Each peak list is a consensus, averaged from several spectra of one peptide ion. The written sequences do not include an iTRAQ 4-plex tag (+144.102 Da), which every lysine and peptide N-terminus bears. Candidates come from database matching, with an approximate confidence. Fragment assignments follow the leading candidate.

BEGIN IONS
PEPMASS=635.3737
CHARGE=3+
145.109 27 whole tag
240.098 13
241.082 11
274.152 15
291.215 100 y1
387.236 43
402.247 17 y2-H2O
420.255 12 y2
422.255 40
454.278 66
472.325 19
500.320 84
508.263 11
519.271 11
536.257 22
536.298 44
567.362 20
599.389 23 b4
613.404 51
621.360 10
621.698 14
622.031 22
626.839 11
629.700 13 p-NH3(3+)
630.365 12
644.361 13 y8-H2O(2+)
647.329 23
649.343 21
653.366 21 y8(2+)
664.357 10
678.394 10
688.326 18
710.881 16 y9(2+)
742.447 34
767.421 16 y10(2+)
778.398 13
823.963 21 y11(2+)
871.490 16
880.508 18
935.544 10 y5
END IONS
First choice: IILDEQINEKEK
Confidence: firm
Molecular formula: C76[13C]9H146N19[15N]3O26 | Matched intensity: 30% | Bonds covered: 7 of 11 | Protein match: Protein PFC0760c (PFC0760c, O77384) | Residues: 1250-1261 | Protein's organism: Plasmodium falciparum

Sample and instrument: The sample comes from Plasmodium falciparum. Tandem mass spectra were obtained by HCD.